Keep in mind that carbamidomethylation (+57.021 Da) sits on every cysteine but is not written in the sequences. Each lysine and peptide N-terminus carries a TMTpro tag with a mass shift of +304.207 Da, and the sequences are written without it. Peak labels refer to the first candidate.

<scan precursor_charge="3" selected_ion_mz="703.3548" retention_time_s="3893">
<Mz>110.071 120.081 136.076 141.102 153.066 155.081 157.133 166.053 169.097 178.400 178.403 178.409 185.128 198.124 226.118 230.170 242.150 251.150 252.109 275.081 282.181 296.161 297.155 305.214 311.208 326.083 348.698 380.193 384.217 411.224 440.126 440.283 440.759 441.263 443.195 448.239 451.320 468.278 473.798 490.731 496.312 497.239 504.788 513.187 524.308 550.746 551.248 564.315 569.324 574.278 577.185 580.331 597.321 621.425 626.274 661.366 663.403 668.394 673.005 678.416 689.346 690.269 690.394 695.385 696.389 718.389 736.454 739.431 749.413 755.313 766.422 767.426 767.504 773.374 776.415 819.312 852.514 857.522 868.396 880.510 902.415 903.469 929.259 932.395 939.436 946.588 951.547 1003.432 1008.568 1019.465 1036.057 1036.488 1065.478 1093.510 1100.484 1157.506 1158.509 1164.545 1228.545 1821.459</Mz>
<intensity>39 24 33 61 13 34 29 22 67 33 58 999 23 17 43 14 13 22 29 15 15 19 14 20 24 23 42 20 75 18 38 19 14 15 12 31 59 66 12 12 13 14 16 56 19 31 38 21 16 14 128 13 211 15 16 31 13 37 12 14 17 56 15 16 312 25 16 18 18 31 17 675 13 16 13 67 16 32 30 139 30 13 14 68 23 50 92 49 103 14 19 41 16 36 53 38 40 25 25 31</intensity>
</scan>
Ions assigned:
- y1, 166.053
- y2, 326.083
- y3, 440.126
- y4, 577.185
- y5, 690.269
- y6, 819.312
- y7, 932.395
- y8, 1003.432
- y9, 1100.484
- y9++, 550.746
- y10, 1157.506
- y11, 1228.545
- b1, 468.278
- b2, 597.321
- b3, 696.389
- b4, 767.426
- b5, 880.510
- b6, 951.547
- b7, 1008.568
- y4-CH4SO, 513.187
- y5-CH4SO, 626.274
- y6-CH4SO, 755.313
- y7-CH4SO, 868.396
- y8-CH4SO, 939.436
- y9-CH4SO, 1036.488
- y10-CH4SO, 1093.510
- y11-CH4SO, 1164.545
- b4-H2O, 749.413
- a1, 440.283
- a2, 569.324
- a3, 668.394
- a4, 739.431
- a5, 852.514
- internal-PA-CO, 141.102
- internal-GP, 155.081
- internal-AL-CO, 157.133
- internal-PA, 169.097
- internal-AL, 185.128
- internal-AGP, 226.118
- internal-LAG, 242.150
- internal-LH, 251.150
- internal-HN, 252.109
- internal-NC, 275.081
- internal-PAL, 282.181
- internal-AGPA, 297.155
- internal-ELH, 380.193
- internal-PALE, 411.224
- internal-PALEL, 524.308
- internal-PALELH, 661.366
- imm H, 110.071
- imm Y, 136.076
- whole tag, 305.214
- y9++ 13C, 551.248
- y10 13C, 1158.509
Rank 1: YEVALAGPALELHNCM[Oxidation] [firm, 99%]
Modifications: oxidation on M16 | Share of listed intensity explained: 62% | Backbone bonds with an ion: 15 of 15 | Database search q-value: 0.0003

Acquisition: The sample analysed here came from Homo sapiens. The proteins had been digested by trypsin. Fragment spectra were generated by HCD and measured on Orbitrap Fusion Lumos.